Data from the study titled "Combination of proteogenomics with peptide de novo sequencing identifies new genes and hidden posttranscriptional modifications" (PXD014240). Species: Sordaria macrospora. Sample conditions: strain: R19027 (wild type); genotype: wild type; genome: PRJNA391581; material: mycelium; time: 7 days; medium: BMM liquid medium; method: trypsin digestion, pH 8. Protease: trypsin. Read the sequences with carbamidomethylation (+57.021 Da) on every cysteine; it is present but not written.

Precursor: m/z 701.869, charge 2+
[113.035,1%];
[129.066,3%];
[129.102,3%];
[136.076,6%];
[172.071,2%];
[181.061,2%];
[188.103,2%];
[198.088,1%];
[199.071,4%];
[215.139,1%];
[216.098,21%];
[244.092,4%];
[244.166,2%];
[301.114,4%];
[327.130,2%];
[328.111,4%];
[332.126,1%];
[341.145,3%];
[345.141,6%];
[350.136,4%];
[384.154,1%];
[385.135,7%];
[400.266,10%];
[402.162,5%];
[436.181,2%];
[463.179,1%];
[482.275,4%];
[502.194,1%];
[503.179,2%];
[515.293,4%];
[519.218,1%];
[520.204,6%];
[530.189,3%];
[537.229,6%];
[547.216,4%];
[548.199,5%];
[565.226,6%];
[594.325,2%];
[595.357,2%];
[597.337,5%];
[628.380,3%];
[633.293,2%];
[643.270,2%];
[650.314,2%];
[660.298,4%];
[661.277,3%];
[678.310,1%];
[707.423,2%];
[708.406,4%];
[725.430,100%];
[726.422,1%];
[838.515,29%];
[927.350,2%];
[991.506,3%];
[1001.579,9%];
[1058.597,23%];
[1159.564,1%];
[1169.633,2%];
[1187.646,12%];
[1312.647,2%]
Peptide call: TNEGYLPIDRPK (confidence 0.99)
Modified residues: none
Formula: C62H99N17O20
Calculated mass: 1401.7252 Da
Share of listed intensity explained: 87%
Backbone bonds with an ion: 9 of 11
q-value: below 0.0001
Protein match: Rieske domain-containing protein (SMACR_09295, A0A8S9A1D5)
Observed mass: 1401.723 Da
Termini: one end was not made by the enzyme
Peaks accounted for: {"y1-H2O": 129.102, "imm Y": 136.076, "a2": 188.103, "b2-H2O": 198.088, "b2-NH3": 199.071, "b2": 216.098, "int(NE)": 244.092, "y2": 244.166, "int(NEG)": 301.114, "b3-H2O": 327.130, "b3-NH3": 328.111, "int(EGY-H2O)": 332.126, "b3": 345.141, "int(EGY)": 350.136, "b4-H2O": 384.154, "b4-NH3": 385.135, "y3": 400.266, "b4": 402.162, "int(PIDR)": 482.275, "y4": 515.293, "a5": 537.229, "b5-H2O": 547.216, "b5-NH3": 548.199, "b5": 565.226, "y10++": 594.325, "y5": 628.380, "a6": 650.314, "b6-H2O": 660.298, "b6-NH3": 661.277, "b6": 678.310, "y6-H2O": 707.423, "y6-NH3": 708.406, "y6": 725.430, "y7": 838.515, "y8": 1001.579, "y9": 1058.597, "y10-H2O": 1169.633, "y10": 1187.646}